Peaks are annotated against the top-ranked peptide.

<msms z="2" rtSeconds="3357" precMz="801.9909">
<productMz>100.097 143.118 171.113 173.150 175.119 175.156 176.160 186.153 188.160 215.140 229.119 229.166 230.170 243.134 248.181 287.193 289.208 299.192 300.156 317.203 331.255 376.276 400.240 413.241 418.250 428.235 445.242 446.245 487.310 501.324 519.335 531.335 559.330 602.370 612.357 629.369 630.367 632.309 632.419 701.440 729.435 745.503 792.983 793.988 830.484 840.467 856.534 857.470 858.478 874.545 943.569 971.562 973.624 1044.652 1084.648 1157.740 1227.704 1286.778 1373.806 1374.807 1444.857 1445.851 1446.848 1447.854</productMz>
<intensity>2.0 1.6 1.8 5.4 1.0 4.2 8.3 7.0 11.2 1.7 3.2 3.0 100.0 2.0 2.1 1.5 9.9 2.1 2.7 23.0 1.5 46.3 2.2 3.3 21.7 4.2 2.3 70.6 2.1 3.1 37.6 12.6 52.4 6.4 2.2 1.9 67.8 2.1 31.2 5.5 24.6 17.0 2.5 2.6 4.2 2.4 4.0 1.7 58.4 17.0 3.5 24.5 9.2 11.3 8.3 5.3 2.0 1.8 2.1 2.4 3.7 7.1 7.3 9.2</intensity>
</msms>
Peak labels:
| m/z | ion |
|---|---|
| 376.276 | y1 +K(tmt) |
| 519.335 | y2 +E(me) |
| 632.419 | y3 +L |
| 745.503 | y4 +I |
| 874.545 | y5 +E |
| 487.310 | y6^2 +V |
| 1044.652 | y7 +A |
| 1157.740 | y8 +L |
| 1286.778 | y9 +E |
| 317.203 | b1 +(tmt)-S |
| 446.245 | b2 +E |
| 559.330 | b3 +L |
| 630.367 | b4 +A |
| 729.435 | b5 +V |
| 858.478 | b6 +E |
| 971.562 | b7 +I |
| 1084.648 | b8 +L |
| 1227.704 | b9 +E(me) |
| 501.324 | y2-18 |
| 856.534 | y5-18 |
| 428.235 | b2-18 |
| 612.357 | b4-18 |
| 840.467 | b6-18 |
| 289.208 | a1 |
| 418.250 | a2 |
| 531.335 | a3 |
| 602.370 | a4 |
| 701.440 | a5 |
| 830.484 | a6 |
| 943.569 | a7 |
| 792.983 | precursor-18^2 |
| 143.118 | int(AV-28) |
| 171.113 | int(AV) |
| 215.140 | int(EL-28) |
| 229.119 | int(VE) |
| 243.134 | int(EL) |
| 300.156 | int(AVE) |
| 413.241 | int(ELAV) |
| 230.170 | cleaved tag |
Ranking:
  (tmt)-SELAVEILE(me)K(tmt), 90%
Calculated mass: 1601.9646 Da
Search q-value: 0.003
Precursor neutral mass: 1601.967 Da

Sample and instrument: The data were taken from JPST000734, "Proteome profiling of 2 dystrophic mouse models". Origin (species): Mus musculus. Conditions of this sample: strain: C57BL/6 background; material: tibialis anterior muscle; health: mixed: healthy and Duchenne muscular dystrophy models; time: 16 weeks of age; multiplexed genotypes: wild type, mdx, mdx52 (3 mice each); fraction: IEF fraction 47. Proteolytic enzyme: trypsin. Fragmentation was carried out by HCD, with Q Exactive as the instrument.